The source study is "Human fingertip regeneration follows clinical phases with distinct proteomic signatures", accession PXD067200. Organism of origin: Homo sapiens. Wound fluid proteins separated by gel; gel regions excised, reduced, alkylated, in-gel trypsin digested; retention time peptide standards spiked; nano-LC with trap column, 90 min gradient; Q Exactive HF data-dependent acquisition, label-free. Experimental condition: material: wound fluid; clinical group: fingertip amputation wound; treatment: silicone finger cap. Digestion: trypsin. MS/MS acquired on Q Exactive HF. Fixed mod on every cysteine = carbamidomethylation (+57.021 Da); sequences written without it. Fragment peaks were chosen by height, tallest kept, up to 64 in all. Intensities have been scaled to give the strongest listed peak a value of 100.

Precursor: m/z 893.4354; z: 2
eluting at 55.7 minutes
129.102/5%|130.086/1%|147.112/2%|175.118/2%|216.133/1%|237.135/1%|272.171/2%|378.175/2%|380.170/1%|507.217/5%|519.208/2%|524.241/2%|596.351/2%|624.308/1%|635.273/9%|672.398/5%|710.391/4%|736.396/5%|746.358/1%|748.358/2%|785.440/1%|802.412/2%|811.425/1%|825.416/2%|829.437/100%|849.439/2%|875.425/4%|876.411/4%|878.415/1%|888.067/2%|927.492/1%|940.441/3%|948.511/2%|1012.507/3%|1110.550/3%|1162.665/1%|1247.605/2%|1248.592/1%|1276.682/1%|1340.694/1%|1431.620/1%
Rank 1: DDSKNTLYLQM[+15.9949]NSLK, 0.90
Modifications: oxidation on M11; Chemical formula: C75H124N20O28S; Matched intensity: 8%; Cleavages seen: 4 of 14; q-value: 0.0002; Protein's organism: Homo sapiens; Order not fixed by the main ion series: D1-K4, N5-L7, L9-L14
Labelled peaks:
y1-H2O	129.10
y1-NH3	130.09
y1	147.11
y7	849.44
y8-CH4SO	948.51
y8	1012.51
y11-CH4SO	1276.68
y11	1340.69